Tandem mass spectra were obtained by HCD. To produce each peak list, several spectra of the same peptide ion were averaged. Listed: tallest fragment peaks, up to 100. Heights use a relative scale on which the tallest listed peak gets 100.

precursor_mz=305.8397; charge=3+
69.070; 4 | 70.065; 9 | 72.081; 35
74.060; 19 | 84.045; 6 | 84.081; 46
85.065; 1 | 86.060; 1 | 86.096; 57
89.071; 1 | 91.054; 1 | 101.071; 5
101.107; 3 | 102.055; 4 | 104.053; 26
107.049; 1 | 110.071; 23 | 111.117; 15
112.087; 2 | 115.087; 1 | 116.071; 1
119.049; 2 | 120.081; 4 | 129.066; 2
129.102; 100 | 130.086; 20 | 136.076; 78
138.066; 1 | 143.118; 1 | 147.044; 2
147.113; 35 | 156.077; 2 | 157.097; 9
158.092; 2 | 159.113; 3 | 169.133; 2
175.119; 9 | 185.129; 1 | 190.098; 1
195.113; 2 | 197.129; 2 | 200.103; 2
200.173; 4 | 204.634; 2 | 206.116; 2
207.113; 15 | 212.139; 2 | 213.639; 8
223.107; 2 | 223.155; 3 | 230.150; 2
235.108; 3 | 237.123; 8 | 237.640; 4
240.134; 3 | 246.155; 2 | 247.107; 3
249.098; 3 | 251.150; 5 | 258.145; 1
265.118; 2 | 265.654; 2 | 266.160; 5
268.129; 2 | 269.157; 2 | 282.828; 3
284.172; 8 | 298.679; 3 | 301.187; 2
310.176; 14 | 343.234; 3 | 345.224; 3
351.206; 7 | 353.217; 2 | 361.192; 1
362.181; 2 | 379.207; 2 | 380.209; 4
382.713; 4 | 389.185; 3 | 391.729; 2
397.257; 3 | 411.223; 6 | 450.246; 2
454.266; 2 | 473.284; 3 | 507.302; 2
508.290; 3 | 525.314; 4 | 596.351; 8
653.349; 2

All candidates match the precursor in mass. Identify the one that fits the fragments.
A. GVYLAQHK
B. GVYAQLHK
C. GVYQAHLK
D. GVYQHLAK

Answer: B
Matched b and y ions: 7 for A, 9 for B, 7 for C and 6 for D.

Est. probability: 99%
Matched peaks: 72.081 (V immonium) | 74.060 (y1++) | 84.045 (Q-NH3 immonium) | 84.081 (K-NH3 immonium) | 86.096 (L/I immonium) | 101.071 (Q immonium) | 101.107 (K immonium) | 110.071 (H immonium) | 129.102 (a2+) | 130.086 (y1-NH3+) | 136.076 (Y immonium) | 147.113 (y1+) | 157.097 (b2+) | 200.103 (int AQ) | 207.113 (int YA-CO) | 223.155 (int LH-CO) | 235.108 (int YA) | 251.150 (int LH) | 266.160 (y2-H2O+) | 284.172 (y2+) | 298.679 (y5++) | 379.207 (int QLH) | 380.209 (y6++) | 397.257 (y3+) | 450.246 (int AQLH) | 507.302 (y4-H2O+) | 508.290 (y4-NH3+) | 525.314 (y4+) | 596.351 (y5+)